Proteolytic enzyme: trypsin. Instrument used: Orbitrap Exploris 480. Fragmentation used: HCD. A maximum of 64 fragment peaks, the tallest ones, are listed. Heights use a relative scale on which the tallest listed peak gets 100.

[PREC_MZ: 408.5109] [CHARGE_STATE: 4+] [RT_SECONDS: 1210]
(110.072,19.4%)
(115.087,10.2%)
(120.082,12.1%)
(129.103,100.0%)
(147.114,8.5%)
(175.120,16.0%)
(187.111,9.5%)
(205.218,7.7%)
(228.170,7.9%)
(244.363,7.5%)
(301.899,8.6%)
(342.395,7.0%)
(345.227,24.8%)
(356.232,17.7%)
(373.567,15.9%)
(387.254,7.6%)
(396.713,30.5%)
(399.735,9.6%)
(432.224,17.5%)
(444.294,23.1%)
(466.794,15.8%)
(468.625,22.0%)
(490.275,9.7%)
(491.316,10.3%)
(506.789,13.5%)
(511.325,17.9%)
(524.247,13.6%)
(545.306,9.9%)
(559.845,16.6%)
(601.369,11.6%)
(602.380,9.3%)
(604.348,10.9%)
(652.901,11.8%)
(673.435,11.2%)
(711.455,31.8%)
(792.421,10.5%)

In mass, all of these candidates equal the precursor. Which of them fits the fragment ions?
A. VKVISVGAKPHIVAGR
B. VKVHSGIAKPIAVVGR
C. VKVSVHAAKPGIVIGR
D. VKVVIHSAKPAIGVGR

C, namely VKVSVHAAKPGIVIGR.

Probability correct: 99%
Identified fragments: y7 711.455, y3 345.227, y4 444.294, y14(3+) 468.625, imm. H 110.072, y15(3+) 511.325, y7(2+) 356.232, y11(2+) 559.845, y1 175.120, y11(3+) 373.567, y13(2+) 652.901, y10(2+) 491.316, VS internal 187.111, b2 228.170